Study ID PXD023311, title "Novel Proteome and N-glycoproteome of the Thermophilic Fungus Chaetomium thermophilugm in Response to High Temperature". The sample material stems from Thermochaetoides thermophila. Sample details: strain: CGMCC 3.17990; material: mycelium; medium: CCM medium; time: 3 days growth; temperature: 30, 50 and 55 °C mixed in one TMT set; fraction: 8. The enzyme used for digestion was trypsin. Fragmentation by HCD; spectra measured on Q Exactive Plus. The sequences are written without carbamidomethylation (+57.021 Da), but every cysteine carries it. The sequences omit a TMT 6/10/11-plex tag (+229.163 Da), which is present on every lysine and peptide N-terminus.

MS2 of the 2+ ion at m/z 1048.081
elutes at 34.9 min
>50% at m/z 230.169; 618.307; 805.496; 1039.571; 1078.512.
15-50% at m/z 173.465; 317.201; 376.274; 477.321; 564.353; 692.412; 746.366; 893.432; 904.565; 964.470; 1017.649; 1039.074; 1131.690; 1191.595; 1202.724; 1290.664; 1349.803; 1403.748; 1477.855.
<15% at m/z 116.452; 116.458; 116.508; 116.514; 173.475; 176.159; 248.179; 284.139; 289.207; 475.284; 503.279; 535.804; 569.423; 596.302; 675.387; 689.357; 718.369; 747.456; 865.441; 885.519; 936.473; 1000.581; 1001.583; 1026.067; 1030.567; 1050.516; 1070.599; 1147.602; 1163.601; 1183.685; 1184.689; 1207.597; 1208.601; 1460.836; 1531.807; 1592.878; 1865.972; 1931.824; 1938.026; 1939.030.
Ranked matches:
- SWDQFANLVLQSTK, 0.99
Mods: only the fixed ones
Share of listed intensity explained: 82%
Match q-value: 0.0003
From protein: U6 snRNA-associated Sm-like protein LSm1 (LSM1, G0RY92)
Organism: Chaetomium thermophilum
Residues the ladder does not order: none
Fragment ions: 230.169 -> whole tag, 289.207 -> a1, 317.201 -> b1, 376.274 -> y1, 475.284 -> a2, 477.321 -> y2, 503.279 -> b2, 564.353 -> y3, 618.307 -> b3, 675.387 -> y4-NH3, 692.412 -> y4, 718.369 -> a4, 746.366 -> b4, 805.496 -> y5, 865.441 -> a5, 893.432 -> b5, 904.565 -> y6, 936.473 -> a6, 964.470 -> b6, 1017.649 -> y7, 1039.074 -> parent-H2O²⁺, 1039.571 -> parent-NH3²⁺, 1050.516 -> a7, 1078.512 -> b7, 1131.690 -> y8, 1163.601 -> a8, 1191.595 -> b8, 1202.724 -> y9, 1290.664 -> b9, 1349.803 -> y10, 1403.748 -> b10, 1460.836 -> y11-NH3, 1477.855 -> y11, 1531.807 -> b11, 1592.878 -> y12